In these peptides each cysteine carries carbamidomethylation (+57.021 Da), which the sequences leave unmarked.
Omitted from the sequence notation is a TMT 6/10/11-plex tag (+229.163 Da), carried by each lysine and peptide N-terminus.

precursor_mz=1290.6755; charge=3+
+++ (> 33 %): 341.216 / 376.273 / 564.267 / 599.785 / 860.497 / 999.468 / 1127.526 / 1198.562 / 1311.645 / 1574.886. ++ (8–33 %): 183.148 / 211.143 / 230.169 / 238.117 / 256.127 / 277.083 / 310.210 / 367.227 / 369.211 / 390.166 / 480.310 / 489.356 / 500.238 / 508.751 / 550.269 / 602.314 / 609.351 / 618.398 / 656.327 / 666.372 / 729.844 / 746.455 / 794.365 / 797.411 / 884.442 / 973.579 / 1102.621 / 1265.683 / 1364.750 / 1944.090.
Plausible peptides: {"HLEGMSDQAIM[Oxidation]ELNLPTGIPIVYELNQELK": "99%"}
Intensity explained: 96% | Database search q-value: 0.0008 | Residues whose order the peaks leave open: L13-I19, P20-I21
Fragment annotation: 376.273 -> y1 | 489.356 -> y2 | 618.398 -> y3 | 746.455 -> y4 | 860.497 -> y5 | 973.579 -> y6 | 1102.621 -> y7 | 1265.683 -> y8 | 1364.750 -> y9 | 1574.886 -> y11 | 367.227 -> b1 | 480.310 -> b2 | 609.351 -> b3 | 666.372 -> b4 | 797.411 -> b5 | 884.442 -> b6 | 999.468 -> b7 | 500.238 -> b7++ | 1127.526 -> b8 | 564.267 -> b8++ | 1198.562 -> b9 | 599.785 -> b9++ | 1311.645 -> b10 | 656.327 -> b10++ | 729.844 -> b11++ | 794.365 -> b12++ | 183.148 -> int. LP-CO | 211.143 -> int. LP | 238.117 -> int. PTG-H2O | 256.127 -> int. PTG | 277.083 -> int. M[Oxidation]E | 310.210 -> int. PIV | 341.216 -> int. LNL | 369.211 -> int. LPTG | 390.166 -> int. IM[Oxidation]E | 602.314 -> int. PIVYE | 230.169 -> whole tag

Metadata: Cleaved with trypsin. Method used for fragmentation: HCD.